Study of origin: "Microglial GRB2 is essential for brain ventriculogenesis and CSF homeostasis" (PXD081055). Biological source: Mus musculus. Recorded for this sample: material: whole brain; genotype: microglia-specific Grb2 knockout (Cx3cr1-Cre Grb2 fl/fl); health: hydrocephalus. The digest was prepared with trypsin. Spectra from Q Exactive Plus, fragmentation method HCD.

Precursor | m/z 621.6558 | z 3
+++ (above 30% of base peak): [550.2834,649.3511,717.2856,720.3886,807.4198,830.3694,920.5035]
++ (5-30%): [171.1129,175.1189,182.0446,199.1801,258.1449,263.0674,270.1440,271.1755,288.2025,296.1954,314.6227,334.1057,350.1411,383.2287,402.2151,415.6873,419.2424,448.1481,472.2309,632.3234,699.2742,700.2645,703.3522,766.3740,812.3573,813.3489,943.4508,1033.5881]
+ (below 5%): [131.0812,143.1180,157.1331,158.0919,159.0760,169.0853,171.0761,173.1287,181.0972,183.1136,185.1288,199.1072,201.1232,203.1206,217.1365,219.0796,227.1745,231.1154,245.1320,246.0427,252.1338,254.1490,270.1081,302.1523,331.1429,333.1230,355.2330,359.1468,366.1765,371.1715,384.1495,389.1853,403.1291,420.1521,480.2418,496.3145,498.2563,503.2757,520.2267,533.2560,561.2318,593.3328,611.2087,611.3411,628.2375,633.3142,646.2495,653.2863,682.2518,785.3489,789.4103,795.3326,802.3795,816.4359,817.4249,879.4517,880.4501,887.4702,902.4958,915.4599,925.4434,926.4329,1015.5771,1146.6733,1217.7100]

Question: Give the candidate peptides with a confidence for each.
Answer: {"DM[+15.9949]ANPTALLLSAVMMLR": "99%"}

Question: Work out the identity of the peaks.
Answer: 131.0812 (internal SA-28), 157.1331 (internal AL-28), 158.0919 (y1-17), 159.0760 (internal SA), 173.1287 (internal LS-28), 175.1189 (y1), 181.0972 (internal PT-18), 183.1136 (internal LS-18), 185.1288 (internal AL), 199.1072 (internal PT), 199.1801 (internal LL-28), 201.1232 (internal LS), 203.1206 (internal VM-28), 217.1365 (internal ML-28), 219.0796 (internal M[+15.9949]A), 227.1745 (internal LL), 231.1154 (internal VM), 245.1320 (internal ML), 252.1338 (internal PTA-18), 258.1449 (internal SAV), 263.0674 (b2), 270.1081 (b3-64), 270.1440 (internal PTA), 271.1755 (y2-17), 288.2025 (y2), 302.1523 (internal AVM), 333.1230 (internal M[+15.9949]AN), 334.1057 (b3), 383.2287 (internal PTAL), 384.1495 (b4-64), 389.1853 (internal SAVM), 402.2151 (y3-17), 419.2424 (y3), 420.1521 (a4), 448.1481 (b4), 496.3145 (internal PTALL), 533.2560 (y4-17), 550.2834 (y4), 628.2375 (b6-18), 632.3234 (y5-17), 646.2495 (b6), 649.3511 (y5), 653.2863 (b7-64), 699.2742 (b7-18), 700.2645 (b7-17), 717.2856 (b7), 720.3886 (y6), 766.3740 (b8-64), 789.4103 (y7-18), 802.3795 (a8), 807.4198 (y7), 812.3573 (b8-18), 813.3489 (b8-17), 830.3694 (b8), 879.4517 (b9-64), 880.4501 (b9-64 13C), 902.4958 (y8-18), 915.4599 (a9), 920.5035 (y8), 925.4434 (b9-18), 926.4329 (b9-17), 943.4508 (b9), 1015.5771 (y9-18), 1033.5881 (y9), 1146.6733 (y10), 1217.7100 (y11)
Looks chimeric with: AVC[+57.0215]MLSNTTAIAEAWAR, 3+, precursor 622.31. Ions: 171.1129 (b2), 331.1429 (b3), 703.3522 (y6), 816.4359 (y7), 887.4702 (y8)